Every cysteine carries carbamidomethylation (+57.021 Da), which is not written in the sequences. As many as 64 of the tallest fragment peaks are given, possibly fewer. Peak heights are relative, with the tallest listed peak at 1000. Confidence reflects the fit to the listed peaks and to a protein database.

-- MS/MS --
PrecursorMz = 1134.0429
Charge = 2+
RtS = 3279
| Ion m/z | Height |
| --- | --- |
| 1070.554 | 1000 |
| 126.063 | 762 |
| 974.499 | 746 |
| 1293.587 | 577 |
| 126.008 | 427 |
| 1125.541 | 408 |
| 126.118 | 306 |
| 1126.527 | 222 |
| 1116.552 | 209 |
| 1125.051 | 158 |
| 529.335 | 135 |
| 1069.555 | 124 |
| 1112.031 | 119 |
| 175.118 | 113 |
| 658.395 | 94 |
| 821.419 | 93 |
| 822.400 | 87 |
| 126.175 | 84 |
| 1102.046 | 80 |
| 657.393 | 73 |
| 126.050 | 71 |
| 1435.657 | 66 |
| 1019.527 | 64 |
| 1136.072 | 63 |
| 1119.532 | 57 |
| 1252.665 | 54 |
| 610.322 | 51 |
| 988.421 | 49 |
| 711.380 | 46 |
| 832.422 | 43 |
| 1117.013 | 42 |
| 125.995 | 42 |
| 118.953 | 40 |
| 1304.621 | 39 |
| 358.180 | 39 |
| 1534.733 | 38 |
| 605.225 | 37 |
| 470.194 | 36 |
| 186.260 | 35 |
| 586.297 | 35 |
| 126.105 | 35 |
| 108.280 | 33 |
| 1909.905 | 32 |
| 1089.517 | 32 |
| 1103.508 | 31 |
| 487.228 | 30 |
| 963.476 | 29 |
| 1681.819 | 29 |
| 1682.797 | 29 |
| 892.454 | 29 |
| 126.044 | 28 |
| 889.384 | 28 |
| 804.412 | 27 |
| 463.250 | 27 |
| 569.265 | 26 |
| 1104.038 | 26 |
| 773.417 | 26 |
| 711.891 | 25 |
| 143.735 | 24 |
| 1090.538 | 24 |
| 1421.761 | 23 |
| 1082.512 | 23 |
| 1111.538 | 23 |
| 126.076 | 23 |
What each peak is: 175.118 y1; 974.499 y9; 1089.517 y10; 1304.621 y12; 1435.657 y13; 1534.733 y14; 1681.819 y15; 1909.905 y17; 1090.538 y19^2; 358.180 b3; 487.228 b4; 586.297 b5; 832.422 b7; 963.476 b8; 1293.587 b11; 470.194 b4-NH3; 569.265 b5-NH3; 1125.051 parent-H2O^2; 1125.541 parent-NH3^2
Rank 1: SNREVFVMNTDGTGNQQITR (confidence 99%)
Formula: C92H151N31O34S; Error: -2.1 ppm; Backbone bonds with an ion: 10 of 19; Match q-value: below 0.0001; Residues the ladder does not order: N2-R3, N9-T10, G12-T19

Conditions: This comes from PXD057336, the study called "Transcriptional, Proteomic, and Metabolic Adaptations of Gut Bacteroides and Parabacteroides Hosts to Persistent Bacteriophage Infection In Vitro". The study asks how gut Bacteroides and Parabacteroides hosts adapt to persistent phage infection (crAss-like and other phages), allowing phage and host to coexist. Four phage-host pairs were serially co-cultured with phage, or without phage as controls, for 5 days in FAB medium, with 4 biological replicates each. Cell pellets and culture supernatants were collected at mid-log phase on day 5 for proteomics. The protease used was trypsin. Note that the data were acquired on Orbitrap Exploris 480 with HCD fragmentation.